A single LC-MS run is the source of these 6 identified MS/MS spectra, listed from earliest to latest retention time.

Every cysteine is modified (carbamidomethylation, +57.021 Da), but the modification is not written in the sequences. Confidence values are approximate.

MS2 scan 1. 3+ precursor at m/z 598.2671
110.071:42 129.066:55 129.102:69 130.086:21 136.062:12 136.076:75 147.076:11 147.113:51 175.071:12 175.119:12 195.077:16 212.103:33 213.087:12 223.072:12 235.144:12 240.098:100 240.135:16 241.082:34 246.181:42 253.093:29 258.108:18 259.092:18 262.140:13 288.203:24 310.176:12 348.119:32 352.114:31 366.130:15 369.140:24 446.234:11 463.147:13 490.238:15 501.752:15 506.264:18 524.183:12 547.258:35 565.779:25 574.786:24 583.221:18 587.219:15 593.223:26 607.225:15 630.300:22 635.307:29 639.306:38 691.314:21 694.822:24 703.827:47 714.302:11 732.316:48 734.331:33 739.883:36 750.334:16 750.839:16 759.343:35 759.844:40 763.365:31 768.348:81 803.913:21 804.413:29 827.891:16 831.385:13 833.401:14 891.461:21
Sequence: EQEEEEQKQEMEVK
Probability correct: 0.99
Other contenders: none
Modifications: none | Explained intensity: 48% | Bond coverage: 10 of 13 | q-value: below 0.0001 | Protein: Pinin (Pnn, O35691) | Observed mass: 1791.779 Da
Explained peaks: 129.10 (y(1)-H2O) | 130.09 (y(1)-NH3) | 147.11 (y(1)) | 240.10 (b(2)-H2O) | 241.08 (b(2)-NH3) | 246.18 (y(2)) | 258.11 (b(2)) | 259.09 (EE internal) | 369.14 (b(3)-H2O) | 446.23 (y(7)++) | 501.75 (y(8)-NH3++) | 506.26 (y(4)) | 565.78 (y(9)-H2O++) | 574.79 (y(9)++) | 630.30 (y(10)-H2O++) | 635.31 (y(5)) | 639.31 (y(10)++) | 694.82 (y(11)-H2O++) | 703.83 (y(11)++) | 759.34 (y(12)-H2O++) | 759.84 (y(12)-H2O++ iso1) | 763.37 (y(6)) | 768.35 (y(12)++) | 891.46 (y(7))

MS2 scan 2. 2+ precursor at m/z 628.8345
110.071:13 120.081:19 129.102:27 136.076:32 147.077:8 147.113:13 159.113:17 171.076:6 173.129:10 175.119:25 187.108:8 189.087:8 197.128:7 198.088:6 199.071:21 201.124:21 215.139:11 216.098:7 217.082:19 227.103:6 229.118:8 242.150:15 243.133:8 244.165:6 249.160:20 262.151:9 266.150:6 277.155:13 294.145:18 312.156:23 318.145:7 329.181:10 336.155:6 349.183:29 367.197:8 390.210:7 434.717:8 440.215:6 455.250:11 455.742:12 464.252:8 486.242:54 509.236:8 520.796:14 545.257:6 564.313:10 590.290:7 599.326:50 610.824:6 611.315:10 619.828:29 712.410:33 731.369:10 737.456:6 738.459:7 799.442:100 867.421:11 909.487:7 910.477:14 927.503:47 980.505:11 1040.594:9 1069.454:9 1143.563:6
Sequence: ESLQSLLHSSR
Probability correct: 0.99
Other contenders: none
Modifications: none | Explained intensity: 63% | Bond coverage: 10 of 10 | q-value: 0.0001 | Protein: Protein FAM91A1 (Fam91a1, Q3UVG3) | Observed mass: 1255.654 Da
Explained peaks: 110.07 (imm H) | 173.13 (SL-CO internal) | 175.12 (y(1)) | 189.09 (a(2)) | 198.09 (QS-H2O internal) | 199.07 (b(2)-H2O) | 201.12 (SL internal) | 216.10 (QS internal) | 217.08 (b(2)) | 242.15 (LQ internal) | 262.15 (y(2)) | 312.16 (b(3)-H2O) | 329.18 (SLQ internal) | 349.18 (y(3)) | 440.22 (b(4)-H2O) | 455.25 (y(8)-H2O++) | 455.74 (y(8)-NH3++) | 464.25 (y(8)++) | 486.24 (y(4)) | 520.80 (y(9)++) | 545.26 (b(5)) | 564.31 (y(10)++) | 599.33 (y(5)) | 619.83 (precursor-H2O++) | 712.41 (y(6)) | 799.44 (y(7)) | 909.49 (y(8)-H2O) | 910.48 (y(8)-NH3) | 927.50 (y(8)) | 1040.59 (y(9))

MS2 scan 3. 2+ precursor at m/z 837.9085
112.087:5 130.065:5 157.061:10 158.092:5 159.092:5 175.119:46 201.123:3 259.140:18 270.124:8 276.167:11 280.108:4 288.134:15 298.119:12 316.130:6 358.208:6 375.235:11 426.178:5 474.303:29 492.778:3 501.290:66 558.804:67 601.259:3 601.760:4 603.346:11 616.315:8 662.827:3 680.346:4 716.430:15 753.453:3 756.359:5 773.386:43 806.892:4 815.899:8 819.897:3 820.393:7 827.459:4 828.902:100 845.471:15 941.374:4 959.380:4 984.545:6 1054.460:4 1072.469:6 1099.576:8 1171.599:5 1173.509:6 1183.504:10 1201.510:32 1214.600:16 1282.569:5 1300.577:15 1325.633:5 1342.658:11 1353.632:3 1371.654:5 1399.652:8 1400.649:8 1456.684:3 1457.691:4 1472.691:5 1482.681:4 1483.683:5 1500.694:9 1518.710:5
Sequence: EWQDDRELEVVTR
Probability correct: 0.99
Other contenders: none
Modifications: none | Explained intensity: 88% | Bond coverage: 12 of 12 | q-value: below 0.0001 | Protein: Urokinase plasminogen activator surface receptor (Plaur, P35456) | Observed mass: 1673.802 Da
Explained peaks: 112.09 (imm R-NH3) | 158.09 (y(1)-NH3) | 159.09 (imm W) | 175.12 (y(1)) | 201.12 (VT internal) | 259.14 (y(2)-NH3) | 276.17 (y(2)) | 288.13 (a(2)) | 298.12 (b(2)-H2O) | 316.13 (b(2)) | 358.21 (y(3)-NH3) | 375.24 (y(3)) | 426.18 (b(3)-H2O) | 474.30 (y(4)) | 492.78 (y(8)-NH3++) | 501.29 (y(8)++) | 558.80 (y(9)++) | 601.26 (b(9)++) | 601.76 (b(9)++ iso1) | 603.35 (y(5)) | 616.32 (y(10)++) | 680.35 (y(11)++) | 716.43 (y(6)) | 773.39 (y(12)++) | 827.46 (y(7)-H2O) | 828.90 (precursor-H2O++) | 845.47 (y(7)) | 941.37 (b(7)-H2O) | 959.38 (b(7)) | 984.55 (y(8)-NH3) | 1054.46 (b(8)-H2O) | 1072.47 (b(8)) | 1099.58 (y(9)-NH3) | 1173.51 (a(9)) | 1183.50 (b(9)-H2O) | 1201.51 (b(9)) | 1214.60 (y(10)-NH3) | 1282.57 (b(10)-H2O) | 1300.58 (b(10)) | 1342.66 (y(11)-NH3) | 1371.65 (a(11)) | 1399.65 (b(11)) | 1400.65 (b(11) iso1) | 1482.68 (b(12)-H2O) | 1483.68 (b(12)-H2O iso1) | 1500.69 (b(12))

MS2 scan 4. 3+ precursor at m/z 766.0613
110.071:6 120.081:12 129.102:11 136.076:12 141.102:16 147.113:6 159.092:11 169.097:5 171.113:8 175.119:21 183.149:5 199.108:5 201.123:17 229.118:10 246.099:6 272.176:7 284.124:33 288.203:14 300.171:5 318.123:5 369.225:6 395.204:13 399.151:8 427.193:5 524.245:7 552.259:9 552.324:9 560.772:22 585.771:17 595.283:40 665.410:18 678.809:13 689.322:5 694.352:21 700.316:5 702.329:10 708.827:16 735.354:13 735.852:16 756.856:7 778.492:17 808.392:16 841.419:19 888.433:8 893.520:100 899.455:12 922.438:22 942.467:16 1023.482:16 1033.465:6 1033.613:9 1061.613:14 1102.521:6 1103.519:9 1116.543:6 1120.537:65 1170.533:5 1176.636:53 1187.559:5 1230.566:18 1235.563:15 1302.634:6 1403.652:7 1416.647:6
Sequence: GQRPIILDPADPTNNVAEGYR
Probability correct: 0.99
Other contenders: none
Modifications: none | Explained intensity: 68% | Bond coverage: 14 of 20 | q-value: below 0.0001 | Protein: 2'-5'-oligoadenylate synthase-like protein 1 (Oasl1, Q8VI94) | Observed mass: 2295.162 Da
Explained peaks: 136.08 (imm Y) | 141.10 (PA-CO internal) | 169.10 (PA internal) | 171.11 (VA internal) | 175.12 (y(1)) | 199.11 (PT internal) | 201.12 (LD-CO internal) | 229.12 (LD internal) | 284.12 (DPA internal) | 395.20 (y(3)) | 399.15 (DPAD internal) | 427.19 (PTNN internal) | 524.25 (y(4)) | 552.26 (y(10)-NH3++) | 552.32 (b(5)) | 560.77 (y(10)++) | 595.28 (y(5)) | 665.41 (b(6)) | 694.35 (y(6)) | 702.33 (y(13)++) | 778.49 (b(7)) | 808.39 (y(7)) | 893.52 (b(8)) | 922.44 (y(8)) | 1023.48 (y(9)) | 1033.61 (a(10)) | 1061.61 (b(10)) | 1102.52 (y(10)-H2O) | 1103.52 (y(10)-NH3) | 1120.54 (y(10)) | 1176.64 (b(11)) | 1235.56 (y(11)) | 1403.65 (y(13))

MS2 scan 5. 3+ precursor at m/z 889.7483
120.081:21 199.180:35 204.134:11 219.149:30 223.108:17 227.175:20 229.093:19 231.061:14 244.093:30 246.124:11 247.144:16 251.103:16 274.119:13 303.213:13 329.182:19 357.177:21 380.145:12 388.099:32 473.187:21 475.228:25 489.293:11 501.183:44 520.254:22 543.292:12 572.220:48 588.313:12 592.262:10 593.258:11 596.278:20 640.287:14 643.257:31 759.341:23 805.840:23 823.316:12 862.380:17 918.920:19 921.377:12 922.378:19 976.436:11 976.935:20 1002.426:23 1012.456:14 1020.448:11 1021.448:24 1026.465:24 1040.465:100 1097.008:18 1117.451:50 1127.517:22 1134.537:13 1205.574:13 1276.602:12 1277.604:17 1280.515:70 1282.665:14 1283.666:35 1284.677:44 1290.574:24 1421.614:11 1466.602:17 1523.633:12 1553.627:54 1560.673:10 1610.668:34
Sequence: VFNNIGADLLSGSESENREDGMQGK
Probability correct: 0.90
Other contenders: none
Modifications: none | Explained intensity: 30% | Bond coverage: 10 of 24 | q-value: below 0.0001 | Protein: SCY1-like protein 2 (Scyl2, Q8CFE4) | Observed mass: 2666.223 Da
Explained peaks: 120.08 (imm F) | 204.13 (y(2)) | 219.15 (a(2)) | 244.09 (GAD internal) | 247.14 (b(2)) | 357.18 (IGAD internal) | 475.23 (b(4)) | 520.25 (y(5)) | 588.31 (b(5)) | 805.84 (y(15)++) | 862.38 (y(16)++) | 918.92 (y(17)++) | 976.44 (y(18)++) | 976.94 (y(18)++ iso1) | 1040.47 (y(20)++) | 1097.01 (y(21)++) | 1523.63 (y(14)) | 1610.67 (y(15))

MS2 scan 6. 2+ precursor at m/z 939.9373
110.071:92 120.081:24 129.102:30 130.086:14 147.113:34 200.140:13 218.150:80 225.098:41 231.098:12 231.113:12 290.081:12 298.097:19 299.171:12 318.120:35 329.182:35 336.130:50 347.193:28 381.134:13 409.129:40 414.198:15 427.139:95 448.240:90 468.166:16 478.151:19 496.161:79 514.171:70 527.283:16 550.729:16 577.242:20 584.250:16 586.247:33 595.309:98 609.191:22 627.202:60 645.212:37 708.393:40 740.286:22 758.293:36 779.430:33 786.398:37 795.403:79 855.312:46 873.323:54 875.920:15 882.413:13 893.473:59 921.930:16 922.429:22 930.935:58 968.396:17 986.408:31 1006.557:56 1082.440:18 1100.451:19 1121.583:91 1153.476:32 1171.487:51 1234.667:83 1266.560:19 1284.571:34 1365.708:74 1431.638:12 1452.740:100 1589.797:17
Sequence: ECHSMLDINALFTEAK
Probability correct: 0.99
Other contenders: none
Modifications: only the fixed ones | Explained intensity: 89% | Bond coverage: 14 of 15 | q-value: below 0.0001 | Protein: Biogenesis of lysosome-related organelles complex 1 subunit 6 (Bloc1s6, Q9R0C0) | Observed mass: 1877.860 Da
Explained peaks: 110.07 (imm H) | 120.08 (imm F) | 129.10 (y(1)-H2O) | 130.09 (y(1)-NH3) | 147.11 (y(1)) | 200.14 (y(2)-H2O) | 218.15 (y(2)) | 225.10 (HS internal) | 231.10 (TE internal) | 290.08 (b(2)) | 298.10 (CH internal) | 299.17 (INA internal) | 329.18 (y(3)-H2O) | 347.19 (y(3)) | 409.13 (b(3)-H2O) | 414.20 (DINA internal) | 427.14 (b(3)) | 448.24 (y(4)) | 496.16 (b(4)-H2O) | 514.17 (b(4)) | 550.73 (b(9)++) | 577.24 (b(10)-H2O++) | 586.25 (b(10)++) | 595.31 (y(5)) | 627.20 (b(5)-H2O) | 645.21 (b(5)) | 708.39 (y(6)) | 740.29 (b(6)-H2O) | 758.29 (b(6)) | 779.43 (y(7)) | 786.40 (y(14)-H2O++) | 795.40 (y(14)++) | 855.31 (b(7)-H2O) | 873.32 (b(7)) | 893.47 (y(8)) | 930.94 (precursor-H2O++) | 968.40 (b(8)-H2O) | 986.41 (b(8)) | 1006.56 (y(9)) | 1082.44 (b(9)-H2O) | 1100.45 (b(9)) | 1121.58 (y(10)) | 1153.48 (b(10)-H2O) | 1171.49 (b(10)) | 1234.67 (y(11)) | 1266.56 (b(11)-H2O) | 1284.57 (b(11)) | 1365.71 (y(12)) | 1431.64 (b(12)) | 1452.74 (y(13)) | 1589.80 (y(14))

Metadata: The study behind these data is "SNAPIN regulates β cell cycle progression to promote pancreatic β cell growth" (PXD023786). Species: Mus musculus. Proteolytic enzyme: trypsin. Mass spectrometer: Orbitrap Fusion Lumos. Fragmentation method: HCD.